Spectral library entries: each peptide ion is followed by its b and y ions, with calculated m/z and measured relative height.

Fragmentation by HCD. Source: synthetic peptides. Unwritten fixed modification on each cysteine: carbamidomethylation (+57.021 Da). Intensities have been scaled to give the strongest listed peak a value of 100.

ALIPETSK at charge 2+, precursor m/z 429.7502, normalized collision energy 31
147.11; 5% y1+,
185.13; 44% b2+,
234.14; 7% y2+,
281.15; 12% y5++,
298.21; 2% b3+,
335.19; 25% y3+,
337.69; 2% y6++,
464.24; 6% y4+,
561.29; 100% y5+,
674.37; 24% y6+

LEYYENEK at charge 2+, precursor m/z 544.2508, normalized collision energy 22
243.13; 80% b2+,
390.20; 3% y3+,
406.20; 8% b3+,
423.19; 10% y6++,
487.71; 1% y7++,
519.24; 8% y4+,
682.30; 20% y5+,
845.37; 100% y6+,
974.41; 13% y7+

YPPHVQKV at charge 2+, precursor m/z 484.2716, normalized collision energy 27
118.09; 2% y1+,
246.18; 8% y2+,
261.12; 29% b2+,
305.69; 5% y5++,
354.21; 13% y6++,
374.24; 2% y3+,
402.74; 75% y7++,
425.73; 9% b7++,
473.31; 7% y4+,
594.30; 3% b5+,
610.37; 6% y5+,
707.42; 100% y6+,
722.36; 9% b6+,
804.47; 14% y7+